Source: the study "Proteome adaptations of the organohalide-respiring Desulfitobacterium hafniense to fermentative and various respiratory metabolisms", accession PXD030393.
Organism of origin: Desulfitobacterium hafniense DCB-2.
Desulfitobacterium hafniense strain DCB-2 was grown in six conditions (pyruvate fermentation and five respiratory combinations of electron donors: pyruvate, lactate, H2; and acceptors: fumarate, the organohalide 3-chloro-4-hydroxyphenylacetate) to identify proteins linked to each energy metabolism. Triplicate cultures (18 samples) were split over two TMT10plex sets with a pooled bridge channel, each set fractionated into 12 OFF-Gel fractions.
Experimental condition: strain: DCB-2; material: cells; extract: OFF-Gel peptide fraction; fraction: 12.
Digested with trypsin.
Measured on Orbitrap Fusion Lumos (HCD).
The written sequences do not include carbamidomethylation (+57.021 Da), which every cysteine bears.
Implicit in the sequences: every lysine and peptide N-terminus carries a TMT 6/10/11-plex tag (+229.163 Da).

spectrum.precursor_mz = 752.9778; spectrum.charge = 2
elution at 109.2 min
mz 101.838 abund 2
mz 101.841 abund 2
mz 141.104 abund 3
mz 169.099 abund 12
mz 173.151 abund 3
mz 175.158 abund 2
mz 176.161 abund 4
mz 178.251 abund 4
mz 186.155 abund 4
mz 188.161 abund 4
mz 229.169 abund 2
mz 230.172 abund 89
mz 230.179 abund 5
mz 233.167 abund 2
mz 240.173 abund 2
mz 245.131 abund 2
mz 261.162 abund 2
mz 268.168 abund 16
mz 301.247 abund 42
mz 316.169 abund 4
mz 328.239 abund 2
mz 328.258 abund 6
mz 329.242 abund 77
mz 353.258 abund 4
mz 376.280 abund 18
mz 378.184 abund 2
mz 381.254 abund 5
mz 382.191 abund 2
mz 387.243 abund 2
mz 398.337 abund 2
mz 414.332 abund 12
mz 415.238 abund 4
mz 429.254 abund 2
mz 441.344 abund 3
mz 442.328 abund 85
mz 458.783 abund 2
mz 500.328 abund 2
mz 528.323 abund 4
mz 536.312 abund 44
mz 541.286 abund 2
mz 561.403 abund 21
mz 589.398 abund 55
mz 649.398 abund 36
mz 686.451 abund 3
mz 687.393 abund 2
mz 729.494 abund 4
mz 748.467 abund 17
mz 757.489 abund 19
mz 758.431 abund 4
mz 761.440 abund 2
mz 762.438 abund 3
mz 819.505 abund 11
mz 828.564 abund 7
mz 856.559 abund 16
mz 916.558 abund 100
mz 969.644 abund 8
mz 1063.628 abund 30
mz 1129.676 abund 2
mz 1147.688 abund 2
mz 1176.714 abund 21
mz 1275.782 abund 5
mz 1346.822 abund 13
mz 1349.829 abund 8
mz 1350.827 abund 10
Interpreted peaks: 376.280 (y1), 536.312 (y2), 649.398 (y3), 748.467 (y4), 819.505 (y5), 916.558 (y6), 458.783 (y6²⁺), 1063.628 (y7), 1176.714 (y8), 329.242 (b1), 442.328 (b2), 589.398 (b3), 686.451 (b4), 757.489 (b5), 856.559 (b6), 969.644 (b7), 1129.676 (b8), 301.247 (a1), 414.332 (a2), 561.403 (a3), 729.494 (a5), 828.564 (a6), 141.104 (internal-PA-CO), 169.099 (internal-PA), 233.167 (internal-LF-CO), 245.131 (internal-FP), 261.162 (internal-LF), 268.168 (internal-PAV), 316.169 (internal-FPA), 381.254 (internal-PAVI), 415.238 (internal-FPAV), 429.254 (internal-LFPA), 541.286 (internal-PAVIC), 230.172 (tag ion)
Leading candidate: VLFPAVICK (prob. 99%)
Backbone bonds with an ion: 8 of 8 | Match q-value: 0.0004 | Protein match: Uncharacterized protein (Dhaf_3280, B8G2E8) | Order taken from the database: none